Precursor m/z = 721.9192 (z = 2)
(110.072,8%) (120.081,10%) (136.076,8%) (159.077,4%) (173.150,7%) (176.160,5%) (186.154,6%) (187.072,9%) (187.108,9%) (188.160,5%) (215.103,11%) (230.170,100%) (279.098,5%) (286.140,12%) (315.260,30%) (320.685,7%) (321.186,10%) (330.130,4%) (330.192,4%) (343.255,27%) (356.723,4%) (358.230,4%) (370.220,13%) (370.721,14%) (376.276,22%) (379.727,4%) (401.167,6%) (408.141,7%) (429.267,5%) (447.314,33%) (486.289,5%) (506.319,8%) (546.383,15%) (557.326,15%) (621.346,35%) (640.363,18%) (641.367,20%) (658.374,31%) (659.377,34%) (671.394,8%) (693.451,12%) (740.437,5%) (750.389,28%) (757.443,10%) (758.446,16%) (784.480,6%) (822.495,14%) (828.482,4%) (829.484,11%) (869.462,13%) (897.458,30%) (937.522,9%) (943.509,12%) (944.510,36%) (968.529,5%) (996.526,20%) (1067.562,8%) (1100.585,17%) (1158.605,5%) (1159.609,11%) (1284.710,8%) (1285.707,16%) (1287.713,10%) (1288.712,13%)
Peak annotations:
ion	m/z
y(1) +K(tmt)	376.276
y(2) +A	447.314
y(3) +V	546.383
y(4) +F	693.451
y(5) +E	822.495
y(6) +D	937.522
y(7) +Y	1100.585
b(1) +(tmt)-I	343.255
b(2) +Y	506.319
b(3) +D	621.346
b(4) +E	750.389
b(5) +F	897.458
b(6) +V	996.526
b(7) +A	1067.562
a(1)	315.260
a(5)	869.462
a(6)	968.529
internal YDE	408.141
imm. F	120.081
imm. Y	136.076
intact tag	230.170
Peptide call: (tmt)-IYDEFVAK(tmt) (secure, 99%)
Modifications: a TMT 6/10/11-plex tag on the N-terminus and a TMT 6/10/11-plex tag on K8
Formula: C63[13C]8H109N11[15N]2O18
Calculated monoisotopic mass: 1441.8223 Da
Explained intensity: 50%
Bond coverage: 7 of 7
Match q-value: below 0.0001
Precursor neutral mass: 1441.824 Da

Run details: The biological material was derived from Drosophila melanogaster. Sample conditions: extract: iPOND streptavidin pull-down of EdU-labelled nascent chromatin; multiplexed conditions: EdU pulse and thymidine chase replicates. For digestion, trypsin was used. Tandem mass spectra were obtained by HCD.